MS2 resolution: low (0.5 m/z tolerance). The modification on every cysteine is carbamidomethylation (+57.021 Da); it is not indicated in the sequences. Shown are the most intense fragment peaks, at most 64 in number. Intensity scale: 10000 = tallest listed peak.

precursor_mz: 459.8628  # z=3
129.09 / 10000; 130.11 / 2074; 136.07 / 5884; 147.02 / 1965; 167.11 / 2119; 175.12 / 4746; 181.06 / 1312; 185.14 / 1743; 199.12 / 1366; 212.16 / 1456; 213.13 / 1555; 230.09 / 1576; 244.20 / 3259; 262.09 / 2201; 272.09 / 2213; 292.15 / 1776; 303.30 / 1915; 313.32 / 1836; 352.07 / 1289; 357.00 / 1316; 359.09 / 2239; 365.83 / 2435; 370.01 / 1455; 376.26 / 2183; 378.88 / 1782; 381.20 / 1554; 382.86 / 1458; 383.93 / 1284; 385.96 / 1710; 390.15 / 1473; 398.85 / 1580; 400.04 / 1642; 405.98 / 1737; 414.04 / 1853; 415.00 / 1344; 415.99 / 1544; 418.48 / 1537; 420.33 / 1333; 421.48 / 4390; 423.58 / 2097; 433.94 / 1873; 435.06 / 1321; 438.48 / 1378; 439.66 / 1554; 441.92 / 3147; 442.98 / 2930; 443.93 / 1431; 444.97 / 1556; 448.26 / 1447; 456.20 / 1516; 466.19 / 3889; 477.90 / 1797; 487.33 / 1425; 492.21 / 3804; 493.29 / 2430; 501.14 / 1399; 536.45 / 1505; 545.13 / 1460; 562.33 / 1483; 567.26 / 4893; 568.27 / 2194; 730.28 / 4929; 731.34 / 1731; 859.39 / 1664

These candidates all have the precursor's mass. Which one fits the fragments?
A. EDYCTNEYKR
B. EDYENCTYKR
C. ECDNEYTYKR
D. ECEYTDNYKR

Which one? C, ECDNEYTYKR.

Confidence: 0.99
Fragment matches: y1 175.12, y2 303.30, y3 466.19, y4 567.26, y5 730.28, y5^2 365.83, y5^3 244.20, y6 859.39, y7^2 487.33, b6^2 405.98, b2-H2O 272.09, b4-H2O 501.14, a2 262.09, imm Y 136.07, y4 M+1 568.27, y5 M+1 731.34